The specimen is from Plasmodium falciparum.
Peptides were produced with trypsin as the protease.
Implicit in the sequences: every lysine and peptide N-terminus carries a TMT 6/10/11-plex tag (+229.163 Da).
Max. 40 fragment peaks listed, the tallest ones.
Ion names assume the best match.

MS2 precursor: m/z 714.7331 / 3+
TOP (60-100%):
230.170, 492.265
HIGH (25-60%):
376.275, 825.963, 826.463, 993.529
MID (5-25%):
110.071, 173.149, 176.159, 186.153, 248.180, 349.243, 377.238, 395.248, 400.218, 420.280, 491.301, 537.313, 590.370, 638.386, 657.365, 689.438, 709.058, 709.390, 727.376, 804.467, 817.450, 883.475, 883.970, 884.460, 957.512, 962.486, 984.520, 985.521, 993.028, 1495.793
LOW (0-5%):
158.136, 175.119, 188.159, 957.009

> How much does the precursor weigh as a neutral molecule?
2141.177 Da = 3 × (m/z − 1.00728).

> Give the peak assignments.
376.275 is y1 +K, 491.301 is y2 +D, 590.370 is y3 +V, 689.438 is y4 +V, 804.467 is y5 +D, 883.475 is y11++, 377.238 is b1 +F, 727.376 is b8++, 349.243 is a1, 709.058 is precursor-NH3+++, 230.170 is cleaved tag, 709.390 is precursor-NH3+++ isotope, 883.970 is y11++ isotope

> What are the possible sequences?
FNNNFDKDVVDK
Conf.: 0.99

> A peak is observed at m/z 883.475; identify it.
m/z 883.475 is assigned as y11++, that is, the last 11 residues (NNNFDKDVVDK), charge 2+.

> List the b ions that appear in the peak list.
b1 and b8.

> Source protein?
Merozoite surface protein 1 (gp190/ MSA1/ MSP1/ PMMSA, Q25922), residues 521 to 532; number of other genes with the same peptide: 5.

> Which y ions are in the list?
y1, y2, y3, y4, y5 and y11.